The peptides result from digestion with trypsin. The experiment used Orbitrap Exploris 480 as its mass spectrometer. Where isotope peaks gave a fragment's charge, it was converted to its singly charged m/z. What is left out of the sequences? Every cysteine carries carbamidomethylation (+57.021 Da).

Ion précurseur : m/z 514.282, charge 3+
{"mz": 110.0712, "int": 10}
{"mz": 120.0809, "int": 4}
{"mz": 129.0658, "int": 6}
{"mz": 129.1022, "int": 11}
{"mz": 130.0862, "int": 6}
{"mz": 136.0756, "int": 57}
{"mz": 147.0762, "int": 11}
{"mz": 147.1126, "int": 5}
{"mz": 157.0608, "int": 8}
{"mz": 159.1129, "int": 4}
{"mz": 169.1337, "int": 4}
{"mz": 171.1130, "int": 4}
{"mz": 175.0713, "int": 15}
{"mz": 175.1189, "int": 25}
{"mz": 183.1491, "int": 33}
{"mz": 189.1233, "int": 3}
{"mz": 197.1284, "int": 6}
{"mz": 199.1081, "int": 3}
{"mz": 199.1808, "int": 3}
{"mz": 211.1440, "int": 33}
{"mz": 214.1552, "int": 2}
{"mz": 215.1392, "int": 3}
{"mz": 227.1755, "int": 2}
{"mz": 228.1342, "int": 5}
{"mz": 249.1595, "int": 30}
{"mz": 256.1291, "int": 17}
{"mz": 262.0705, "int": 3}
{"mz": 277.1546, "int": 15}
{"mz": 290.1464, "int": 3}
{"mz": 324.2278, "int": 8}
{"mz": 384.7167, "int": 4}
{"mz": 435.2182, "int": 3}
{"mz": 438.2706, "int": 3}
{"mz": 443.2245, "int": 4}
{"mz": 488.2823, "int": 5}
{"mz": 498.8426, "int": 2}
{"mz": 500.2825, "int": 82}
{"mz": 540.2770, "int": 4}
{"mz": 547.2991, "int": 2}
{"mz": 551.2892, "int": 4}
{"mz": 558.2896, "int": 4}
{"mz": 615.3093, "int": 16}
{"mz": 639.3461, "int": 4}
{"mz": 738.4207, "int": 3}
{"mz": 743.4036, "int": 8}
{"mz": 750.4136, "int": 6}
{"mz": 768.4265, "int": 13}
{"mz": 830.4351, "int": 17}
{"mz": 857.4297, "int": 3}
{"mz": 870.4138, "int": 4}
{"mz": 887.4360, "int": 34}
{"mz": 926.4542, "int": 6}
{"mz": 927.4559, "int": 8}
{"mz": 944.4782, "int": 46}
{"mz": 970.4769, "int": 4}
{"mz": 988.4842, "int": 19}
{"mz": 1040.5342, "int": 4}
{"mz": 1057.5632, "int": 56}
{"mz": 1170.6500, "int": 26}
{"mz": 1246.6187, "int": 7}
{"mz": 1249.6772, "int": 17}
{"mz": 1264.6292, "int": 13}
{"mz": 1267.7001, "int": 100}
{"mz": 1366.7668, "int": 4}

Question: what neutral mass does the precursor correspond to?
M = (m/z − 1.00728) × 3 = 1539.824 Da.

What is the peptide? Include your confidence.
SSVPLLNSKDPIDR
Confidence: almost certain

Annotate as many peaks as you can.
a2 (147.0762); b2-H2O (157.0608); int VP-CO (169.1337); b2 (175.0713); y1 (175.1189); int PL-CO (183.1491); int VP (197.1284); int LL-CO (199.1808); int PL (211.1440); int LL (227.1755); int LN (228.1342); b3-H2O (256.1291); y2 (290.1464); int PLL (324.2278); int PLLN (438.2706); y4 (500.2825); y5 (615.3093); y6 (743.4036); y7 (830.4351); y8-NH3 (927.4559); y8 (944.4782); y9-NH3 (1040.5342); y9 (1057.5632); y10 (1170.6500); y11 (1267.7001); y12 (1366.7668)

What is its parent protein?
Acetyl-CoA carboxylase 1 (ACACA, Q13085), residues 1908 to 1921.

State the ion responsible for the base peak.
Peak m/z 1267.7001 -> y11: the last 11 residues (PLLNSKDPIDR), charge 1+.

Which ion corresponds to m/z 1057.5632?
m/z 1057.5632 is labelled y9, which refers to the last 9 residues (LNSKDPIDR), charge 1+.